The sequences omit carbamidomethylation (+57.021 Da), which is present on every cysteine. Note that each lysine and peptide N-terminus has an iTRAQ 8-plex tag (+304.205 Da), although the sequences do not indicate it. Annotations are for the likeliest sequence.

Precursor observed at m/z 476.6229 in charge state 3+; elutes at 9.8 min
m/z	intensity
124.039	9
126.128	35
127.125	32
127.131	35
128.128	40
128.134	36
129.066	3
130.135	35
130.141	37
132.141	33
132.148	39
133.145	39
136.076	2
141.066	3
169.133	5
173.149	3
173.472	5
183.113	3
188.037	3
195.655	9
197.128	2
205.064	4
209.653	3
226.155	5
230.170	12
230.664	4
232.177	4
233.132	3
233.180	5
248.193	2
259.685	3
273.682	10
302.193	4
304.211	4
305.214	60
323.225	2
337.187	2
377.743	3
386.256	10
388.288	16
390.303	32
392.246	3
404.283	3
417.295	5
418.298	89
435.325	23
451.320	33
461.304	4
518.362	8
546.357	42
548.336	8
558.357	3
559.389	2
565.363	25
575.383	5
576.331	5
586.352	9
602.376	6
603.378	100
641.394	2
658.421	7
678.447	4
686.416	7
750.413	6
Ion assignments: y1+ at 451.320 | y2+ at 565.363 | y3+ at 678.447 | b1+ at 418.298 | b2+ at 546.357 | b3+ at 603.378 | b4+ at 750.413 | y2-NH3+ at 548.336 | b3-NH3+ at 586.352 | b4-CH4SO+ at 686.416 | a1+ at 390.303 | a2+ at 518.362 | a3+ at 575.383 | tag ion at 305.214
Peptide: LQGM(ox)LNK
Est. probability: 99%
Could also be: n/a
Formula: C48[13C]14H110N16[15N]2O17S
Calculated mass: 1426.8427 Da
Precursor mass error: +2.9 ppm
Cleavages seen: 6 of 6
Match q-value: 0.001
From protein: Heat shock protein homolog SSE1 (SSE1, P32589)
Organism: Saccharomyces cerevisiae
Observed mass: 1426.847 Da
Residues whose order the peaks leave open: none

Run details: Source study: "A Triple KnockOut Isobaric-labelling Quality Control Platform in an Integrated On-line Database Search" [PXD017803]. In terms of species, the sample is from Saccharomyces cerevisiae. Digested with trypsin. The technique used to fragment the peptides was HCD.